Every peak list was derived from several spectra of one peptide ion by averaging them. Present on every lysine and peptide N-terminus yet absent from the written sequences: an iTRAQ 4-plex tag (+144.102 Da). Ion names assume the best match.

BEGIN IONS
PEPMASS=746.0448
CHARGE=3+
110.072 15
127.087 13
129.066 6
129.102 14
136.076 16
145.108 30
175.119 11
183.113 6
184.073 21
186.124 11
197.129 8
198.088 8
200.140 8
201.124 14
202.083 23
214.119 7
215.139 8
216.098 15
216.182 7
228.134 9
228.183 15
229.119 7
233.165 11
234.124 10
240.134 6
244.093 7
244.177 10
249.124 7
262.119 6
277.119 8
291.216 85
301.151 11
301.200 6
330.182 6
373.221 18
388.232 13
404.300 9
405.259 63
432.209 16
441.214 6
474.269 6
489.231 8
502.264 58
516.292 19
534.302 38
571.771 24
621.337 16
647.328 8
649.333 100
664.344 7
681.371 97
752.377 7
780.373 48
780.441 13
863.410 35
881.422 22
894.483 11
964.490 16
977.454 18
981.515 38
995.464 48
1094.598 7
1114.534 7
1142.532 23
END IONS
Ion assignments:
ion	m/z
y1 +K	291.216
y2 +N	405.259
y3 +E	534.302
y4 +F	681.371
y5 +V	780.441
y6 +N	894.483
y7 +S	981.515
y8 +I	1094.598
y9²⁺ +F	621.337
b1 +V	244.177
b2 +E	373.221
b3 +E	502.264
b4 +F	649.333
b5 +M	780.373
b6 +T	881.422
b7 +N	995.464
b8 +F	1142.532
y2-NH3	388.232
y3-H2O	516.292
y4-NH3	664.344
y7-NH3	964.490
b6-H2O	863.410
b7-H2O	977.454
a1	216.182
a3	474.269
a5	752.377
a8	1114.534
IS-H2O internal	183.113
SN-H2O internal	184.073
NV-CO internal	186.124
TN-H2O internal	198.088
IS internal	201.124
SN internal	202.083
NV internal	214.119
TN internal	216.098
NF-CO internal	234.124
EN internal	244.093
EF-CO internal	249.124
NF internal	262.119
EF internal	277.119
SNV internal	301.151
tag ion	145.108
Matches: {"VEEFMTNFISNVFENK": "99%"}
PTMs: only the fixed ones | Matched intensity: 81% | Bond coverage: 15 of 15

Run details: Species sampled: Plasmodium falciparum. Note that fragmentation was by HCD.